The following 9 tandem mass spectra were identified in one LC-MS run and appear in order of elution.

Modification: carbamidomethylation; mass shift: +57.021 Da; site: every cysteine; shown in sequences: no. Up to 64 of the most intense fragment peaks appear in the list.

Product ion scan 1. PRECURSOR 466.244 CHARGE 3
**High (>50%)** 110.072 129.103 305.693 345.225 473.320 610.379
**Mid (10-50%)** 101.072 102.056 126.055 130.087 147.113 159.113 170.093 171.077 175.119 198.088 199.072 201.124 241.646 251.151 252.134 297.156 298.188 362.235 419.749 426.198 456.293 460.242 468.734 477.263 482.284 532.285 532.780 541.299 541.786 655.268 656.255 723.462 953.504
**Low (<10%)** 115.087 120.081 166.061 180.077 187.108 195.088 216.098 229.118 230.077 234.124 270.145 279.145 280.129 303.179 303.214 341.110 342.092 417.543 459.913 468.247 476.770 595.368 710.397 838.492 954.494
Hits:
* QSVEN[+0.9840]DIHGLRK, probability 99%
Chemical formula: C58H97N19O21
Calculated monoisotopic mass: 1395.7106 Da
Ion assignments: H immonium (110.072); y4 (473.320); y5 (610.379); y5 2+ (305.693); y1-H2O (129.103); int(SV-CO) (159.113); y9-H2O 2+ (532.780); y6 2+ (362.235); b6-H2O (656.255); b2-H2O (198.088); y8 2+ (477.263); E immonium (102.056); y9 2+ (541.786); prec-H2O 3+ (460.242); y7 2+ (419.749); b4-H2O (426.198); int(VE-CO) (201.124); a1 (101.072); int(IH) (251.151); y6 (723.462); b2-NH3 (199.072); b3-H2O (297.156); y1-NH3 (130.087); y1 (147.113); y4-NH3 (456.293); int(VE) (229.118); int(SV) (187.108); y7 (838.492); int(HG) (195.088); b2 (216.098); y2 (303.214)

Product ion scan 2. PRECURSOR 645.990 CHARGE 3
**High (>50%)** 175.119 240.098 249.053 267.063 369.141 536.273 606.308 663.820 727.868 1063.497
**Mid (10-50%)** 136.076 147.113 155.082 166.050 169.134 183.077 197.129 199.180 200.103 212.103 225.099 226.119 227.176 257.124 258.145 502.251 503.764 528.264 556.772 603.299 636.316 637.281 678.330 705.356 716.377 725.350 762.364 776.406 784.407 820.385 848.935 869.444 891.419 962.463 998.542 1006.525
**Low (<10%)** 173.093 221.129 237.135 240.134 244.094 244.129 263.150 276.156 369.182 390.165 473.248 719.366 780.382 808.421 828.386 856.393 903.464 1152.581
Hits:
* [-17.0265]-QQELKDVGHRDQMAAAR, probability 99%
Chemical formula: C79H130N28O27S
Calculated monoisotopic mass: 1934.9381 Da
Ion assignments: y11 2+ (606.308); y13 2+ (727.868); y12 2+ (663.820); b2 (240.098); y1 (175.119); b3 (369.141); y10 2+ (556.772); b6 (725.350); y5-NH3 (502.251); y15 2+ (848.935); y14 2+ (784.407); y7 (762.364); a2 (212.103); b11-H2O 2+ (636.316); y9 2+ (528.264); y13-NH3 2+ (719.366)

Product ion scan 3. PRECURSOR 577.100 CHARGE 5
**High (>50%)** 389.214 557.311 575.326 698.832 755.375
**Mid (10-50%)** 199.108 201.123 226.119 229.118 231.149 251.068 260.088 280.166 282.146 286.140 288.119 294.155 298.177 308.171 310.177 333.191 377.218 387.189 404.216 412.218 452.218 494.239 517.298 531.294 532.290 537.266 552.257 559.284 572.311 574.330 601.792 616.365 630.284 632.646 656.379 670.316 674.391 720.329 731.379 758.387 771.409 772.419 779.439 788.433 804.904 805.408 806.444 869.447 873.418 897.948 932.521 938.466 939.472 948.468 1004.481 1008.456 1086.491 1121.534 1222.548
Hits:
* KTFPTVNPTTGEVIGHVAEGDRADVDR, probability 90%
Chemical formula: C123H197N37O43
Calculated monoisotopic mass: 2880.4366 Da
Ion assignments: y13 2+ (698.832); b5-H2O (557.311); y3 (389.214); y14 2+ (755.375); b5 (575.326); y11 2+ (601.792); y18-H2O 2+ (939.472); b6 (674.391); int(TGE) (288.119); b7 (788.433); y17 2+ (897.948); int(PT) (199.108); int(PTVN) (412.218); y10 2+ (552.257); y15 2+ isotope (805.408); y8 2+ (452.218); b3 (377.218); y15 2+ (804.904); y12 2+ (670.316); y18 2+ (948.468); int(TV) (201.123); b6-H2O (656.379); b7-NH3 (771.409); int(GEV) (286.140); y18 3+ (632.646); int(TGEV) (387.189); y6 (731.379); int(PTV-H2O) (280.166); int(PTV) (298.177); int(GHV) (294.155); y10-NH3 (1086.491); int(EV) (229.118); int(IGH) (308.171)

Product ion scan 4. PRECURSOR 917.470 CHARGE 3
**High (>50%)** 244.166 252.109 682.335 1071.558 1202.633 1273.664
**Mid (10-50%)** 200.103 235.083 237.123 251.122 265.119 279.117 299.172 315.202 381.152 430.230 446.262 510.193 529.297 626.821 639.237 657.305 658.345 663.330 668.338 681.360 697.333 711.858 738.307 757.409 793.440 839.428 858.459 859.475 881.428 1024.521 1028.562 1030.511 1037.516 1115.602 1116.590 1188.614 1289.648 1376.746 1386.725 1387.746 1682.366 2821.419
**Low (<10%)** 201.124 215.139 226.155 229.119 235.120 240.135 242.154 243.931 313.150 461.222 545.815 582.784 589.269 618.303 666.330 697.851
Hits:
* NHEEEVKGLQAQIASSGLTVEVDAPK via the M+1 peak, probability 90%
Chemical formula: C117H193N33O43
Calculated monoisotopic mass: 2748.3930 Da
Ion assignments: y13 (1273.664); b2 (252.109); y12 (1202.633); y2 (244.166); b12 2+ (682.335); b2-NH3 (235.083); b6 (738.307); y10 (1028.562); b5 (639.237); b3 (381.152); y11 (1115.602); y3 (315.202); y7 (757.409); y5 (529.297); y8 (858.459); y6 (658.345); b20-H2O 2+ (1037.516); b4 (510.193); int(QA) (200.103); int(GLQ) (299.172); y4 (430.230); b17-NH3 2+ (881.428); int(TV) (201.124); y2-H2O (226.155); b10 2+ (582.784); int(EV) (229.119); int(LT) (215.139); b11 2+ (618.303)

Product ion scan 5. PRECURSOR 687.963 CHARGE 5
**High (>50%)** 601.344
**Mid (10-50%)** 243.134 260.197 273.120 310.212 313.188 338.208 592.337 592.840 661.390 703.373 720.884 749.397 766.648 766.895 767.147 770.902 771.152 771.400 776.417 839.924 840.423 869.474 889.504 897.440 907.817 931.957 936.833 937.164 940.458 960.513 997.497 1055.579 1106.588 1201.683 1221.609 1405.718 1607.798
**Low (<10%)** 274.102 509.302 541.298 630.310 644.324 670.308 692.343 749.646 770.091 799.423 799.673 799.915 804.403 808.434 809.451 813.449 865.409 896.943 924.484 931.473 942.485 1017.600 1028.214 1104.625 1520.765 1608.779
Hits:
* ELISNASDALDKIRYESLTDPSKLDSGKELK, probability 90%
Chemical formula: C148H247N39O54
Calculated monoisotopic mass: 3434.7781 Da
Ion assignments: y11 2+ (601.344); y8 (889.504); y7 (776.417); y25 3+ isotope (937.164); b2 (243.134); y2 (260.197); y6 (661.390); y11 (1201.683); y25 3+ (936.833); y26 3+ (960.513); int(SNA) (273.120); b3-H2O (338.208); int(PSK) (313.188); y11-H2O 2+ isotope (592.840); y11-H2O 2+ (592.337); y24 3+ (907.817); y23 3+ (869.474); b10-NH3 (997.497); y9 (1017.600); int(PSKLD) (541.298); y9 2+ (509.302); int(ASD) (274.102); y10 (1104.625)

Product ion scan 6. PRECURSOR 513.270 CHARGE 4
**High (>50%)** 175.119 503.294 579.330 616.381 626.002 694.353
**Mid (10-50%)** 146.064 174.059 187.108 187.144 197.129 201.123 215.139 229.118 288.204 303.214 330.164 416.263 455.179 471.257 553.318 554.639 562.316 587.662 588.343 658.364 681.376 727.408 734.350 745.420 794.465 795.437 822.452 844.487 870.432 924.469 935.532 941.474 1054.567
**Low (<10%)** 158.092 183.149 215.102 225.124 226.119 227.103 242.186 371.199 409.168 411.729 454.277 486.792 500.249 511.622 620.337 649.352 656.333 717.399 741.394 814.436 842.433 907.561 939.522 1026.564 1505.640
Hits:
* [+43.0058]-MDVERLQEALKDFEKR, probability 90%
Chemical formula: C87H144N26O29S
Calculated monoisotopic mass: 2049.0313 Da
Ion assignments: y15 3+ (626.002); y5 (694.353); y1 (175.119); y4 (579.330); y2 (303.214); y6 (822.452); y14 3+ (587.662); y13 3+ (554.639); y7 (935.532); y6 2+ (411.729); int(DVER) (500.249); y1-NH3 (158.092); y12 3+ (511.622)

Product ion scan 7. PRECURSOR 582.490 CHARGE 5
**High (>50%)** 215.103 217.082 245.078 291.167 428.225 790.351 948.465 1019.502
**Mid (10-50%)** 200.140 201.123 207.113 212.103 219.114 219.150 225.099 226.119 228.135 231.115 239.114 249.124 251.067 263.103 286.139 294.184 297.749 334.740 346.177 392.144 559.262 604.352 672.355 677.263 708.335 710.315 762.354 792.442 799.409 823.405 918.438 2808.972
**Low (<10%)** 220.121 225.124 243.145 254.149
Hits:
* VDEFVTHNLSFDEINKAFELMHSGK via the M+1 peak, probability 85%
* anything else, probability 15%
Chemical formula: C130H195N33O41S
Calculated monoisotopic mass: 2906.3909 Da
Ion assignments: b2 (215.103); y3 (291.167); y9 (1019.502); y8 (948.465); y4 (428.225); y6 (672.355); y5 (559.262); y16-NH3 2+ (918.438); int(DEF) (392.144)

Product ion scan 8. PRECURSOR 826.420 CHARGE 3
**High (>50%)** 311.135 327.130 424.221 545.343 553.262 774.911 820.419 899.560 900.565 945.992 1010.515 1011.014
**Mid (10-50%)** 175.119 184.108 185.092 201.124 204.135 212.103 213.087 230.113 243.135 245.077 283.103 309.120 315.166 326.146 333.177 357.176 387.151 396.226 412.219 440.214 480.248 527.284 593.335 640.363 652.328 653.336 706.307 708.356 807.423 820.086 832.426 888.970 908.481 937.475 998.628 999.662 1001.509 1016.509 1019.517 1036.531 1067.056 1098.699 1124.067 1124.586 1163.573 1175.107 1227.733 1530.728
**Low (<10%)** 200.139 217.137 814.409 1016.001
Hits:
* QTNLENLDQAFSVAERDLGVTR via the M+1 peak, probability 90%
Chemical formula: C104H170N32O38
Calculated monoisotopic mass: 2475.2354 Da
Ion assignments: y18 2+ isotope (1011.014); y17 2+ (945.992); prec-NH3 3+ (820.419); y5 (545.343); y14 2+ (774.911); b3-NH3 (327.130); y18 2+ (1010.515); y15 2+ (832.426); y16 2+ (888.970); y1 (175.119); y20 2+ (1124.067); b2-H2O (212.103); y18-H2O 2+ (1001.509); b2 (230.113); b4-NH3 (440.214); b3-H2O (326.146); int(NLE) (357.176); prec-H2O 3+ (820.086); y19 2+ (1067.056); b2-NH3 (213.087); y17-NH3 2+ (937.475)

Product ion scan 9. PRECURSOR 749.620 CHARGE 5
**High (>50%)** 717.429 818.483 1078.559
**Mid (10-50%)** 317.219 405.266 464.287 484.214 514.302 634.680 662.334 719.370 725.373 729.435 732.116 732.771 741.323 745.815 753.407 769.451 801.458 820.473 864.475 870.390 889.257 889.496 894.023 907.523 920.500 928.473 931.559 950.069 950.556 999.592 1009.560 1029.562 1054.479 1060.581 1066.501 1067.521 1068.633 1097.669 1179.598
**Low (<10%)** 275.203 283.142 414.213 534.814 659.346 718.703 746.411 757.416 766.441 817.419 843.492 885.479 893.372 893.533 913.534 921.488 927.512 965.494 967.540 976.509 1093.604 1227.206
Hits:
* AWRDPDEPVLLEEPVVLALAEKYGRSPAQILLR, probability 90%
Chemical formula: C171H275N45O49
Calculated monoisotopic mass: 3743.0410 Da
Ion assignments: y20 2+ (1097.669); b9 (1066.501); b7 (870.390); y18 2+ (999.592); y17 2+ (950.069); y14 2+ (801.458); b6 (741.323); b8 2+ (484.214); y20 3+ (732.116); b10 (1179.598); y16 2+ (893.533); y13-NH3 2+ (757.416)

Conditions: Species: Homo sapiens. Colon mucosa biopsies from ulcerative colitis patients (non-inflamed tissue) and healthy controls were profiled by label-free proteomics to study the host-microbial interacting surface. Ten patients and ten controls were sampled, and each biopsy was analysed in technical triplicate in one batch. Sample conditions: material: colon mucosa biopsy (sigmoid); clinical group: ulcerative colitis (non-inflamed tissue); method: nanoLC C18, Q Exactive Plus, positive DDA, label-free. Digestion: trypsin. The spectra were recorded with HCD fragmentation.